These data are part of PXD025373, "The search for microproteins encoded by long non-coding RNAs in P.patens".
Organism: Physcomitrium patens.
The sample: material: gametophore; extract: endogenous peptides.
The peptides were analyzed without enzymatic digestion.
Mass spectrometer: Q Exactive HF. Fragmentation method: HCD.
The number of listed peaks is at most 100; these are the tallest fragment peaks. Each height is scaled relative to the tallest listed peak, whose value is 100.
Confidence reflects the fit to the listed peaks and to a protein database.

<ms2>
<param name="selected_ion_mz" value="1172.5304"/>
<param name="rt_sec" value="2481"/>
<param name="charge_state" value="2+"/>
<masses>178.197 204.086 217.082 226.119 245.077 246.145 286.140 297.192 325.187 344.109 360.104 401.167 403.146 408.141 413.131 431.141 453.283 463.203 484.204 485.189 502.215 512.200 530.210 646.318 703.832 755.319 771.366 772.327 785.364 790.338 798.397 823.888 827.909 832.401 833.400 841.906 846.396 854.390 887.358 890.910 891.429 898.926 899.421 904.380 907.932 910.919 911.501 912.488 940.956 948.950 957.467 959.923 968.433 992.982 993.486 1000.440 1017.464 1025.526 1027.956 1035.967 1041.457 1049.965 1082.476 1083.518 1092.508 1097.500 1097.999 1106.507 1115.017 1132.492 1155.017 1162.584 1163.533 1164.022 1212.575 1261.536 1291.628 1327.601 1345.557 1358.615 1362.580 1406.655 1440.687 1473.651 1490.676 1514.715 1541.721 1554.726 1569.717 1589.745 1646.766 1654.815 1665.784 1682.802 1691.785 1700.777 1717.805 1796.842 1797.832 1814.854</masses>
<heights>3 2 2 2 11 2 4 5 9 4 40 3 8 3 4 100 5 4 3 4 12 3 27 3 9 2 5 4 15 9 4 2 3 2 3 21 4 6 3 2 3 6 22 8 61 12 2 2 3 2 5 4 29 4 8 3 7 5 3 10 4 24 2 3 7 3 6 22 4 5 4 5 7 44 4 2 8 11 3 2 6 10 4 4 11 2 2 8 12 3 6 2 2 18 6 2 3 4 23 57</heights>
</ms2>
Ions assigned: 431.141: b4+, 907.932: y16++, 1814.854: y16+, 1164.022: prec-NH3++, 360.104: b3+, 968.433: b18++, 530.210: b5+, 1049.965: b19++, 1797.832: y16-NH3+, 1106.507: b20++, 899.421: y16-NH3++, 502.215: a5+, 910.919: b17++, 245.077: b2+, 1327.601: b13+, 1490.676: y12+, 790.338: y6+, 325.187: int(VPAG), 993.486: y18++ isotope, 403.146: a4+, 1554.726: b15+, 904.380: y7+, 1017.464: y8+, 1163.533: prec-H2O++, 898.926: y16-H2O++, 1362.580: y11+, 854.390: b9+, 1097.999: b20-NH3++, 1691.785: b16+, 1646.766: y14+, 453.283: int(PAGVK), 1132.492: y9+, 957.467: y17++, 959.923: b18-NH3++, 992.982: y18++, 1440.687: b14+, 1212.575: b12+, 772.327: y6-H2O+, 1041.457: b19-NH3++, 846.396: b16++, 286.140: int(DAV), 1473.651: y12-NH3+, 1115.017: y20++, 1796.842: y16-H2O+, 413.131: b4-H2O+, 1000.440: y8-NH3+, 1097.500: b20-H2O++, 512.200: b5-H2O+, 1717.805: y15+, 1589.745: y13+, 408.141: int(EDY), 1345.557: y11-NH3+, 887.358: y7-NH3+, 755.319: b8+, 226.119: int(PAG), 1261.536: y10+, 823.888: y14++, 948.950: y17-NH3++, 217.082: a2+, 1700.777: y15-NH3+, 246.145: y2+
Putative peptide: DEDAVPAGVKTEDINHEDYLN
Probability correct: 99%
Modified residues: none | Chemical formula: C99H150N26O40 | Mass error: -1.7 ppm | Explained intensity: 78% | Bonds covered: 20 of 20 | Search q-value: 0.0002 | Source protein: Plastocyanin, chloroplastic (PETE, Q9SXW9) | Residues: 113-133 | Taxon: Physcomitrium patens | Order taken from the database: none